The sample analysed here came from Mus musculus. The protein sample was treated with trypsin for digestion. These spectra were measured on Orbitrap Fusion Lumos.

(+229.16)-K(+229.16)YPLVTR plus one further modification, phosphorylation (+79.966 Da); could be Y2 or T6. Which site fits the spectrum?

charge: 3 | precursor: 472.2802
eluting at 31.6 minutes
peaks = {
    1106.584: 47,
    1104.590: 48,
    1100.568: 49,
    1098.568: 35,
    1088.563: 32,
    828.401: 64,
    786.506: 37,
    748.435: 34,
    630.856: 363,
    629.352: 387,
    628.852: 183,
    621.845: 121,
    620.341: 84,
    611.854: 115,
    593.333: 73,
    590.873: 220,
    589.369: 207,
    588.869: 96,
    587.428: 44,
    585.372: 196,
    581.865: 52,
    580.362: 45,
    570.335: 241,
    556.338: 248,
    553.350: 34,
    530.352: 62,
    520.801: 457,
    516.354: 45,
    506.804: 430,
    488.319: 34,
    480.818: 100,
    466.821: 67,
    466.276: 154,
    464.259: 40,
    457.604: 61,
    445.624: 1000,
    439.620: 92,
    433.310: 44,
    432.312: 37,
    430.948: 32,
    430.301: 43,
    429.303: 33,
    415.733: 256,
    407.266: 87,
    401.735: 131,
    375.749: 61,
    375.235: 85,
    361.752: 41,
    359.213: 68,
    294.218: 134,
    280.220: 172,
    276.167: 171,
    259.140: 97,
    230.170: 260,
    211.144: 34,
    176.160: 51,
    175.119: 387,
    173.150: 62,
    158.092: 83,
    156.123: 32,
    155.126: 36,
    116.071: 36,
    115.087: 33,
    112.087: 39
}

Looking at b2++ at 415.733, b4++ at 520.801 and b5++ at 570.335, the match is with Y2, not with T6. Y2 is the modified position, so the peptide reads (+229.16)-K(+229.16)Y(+79.97)PLVTR.

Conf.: confident, 99%
Interpreted peaks:
- y1, 175.119
- y2, 276.167
- y3, 375.235
- y4, 488.319
- y5, 585.372
- y6, 828.401
- b1, 587.428
- b1++, 294.218
- b2++, 415.733
- b3++, 464.259
- b4++, 520.801
- b5++, 570.335
- y1-NH3, 158.092
- y2-NH3, 259.140
- b6-H2O++, 611.854
- precursor-H3PO4+++, 439.620
- precursor-H2O+++, 466.276
- imm R-NH3, 112.087
- tag ion, 230.170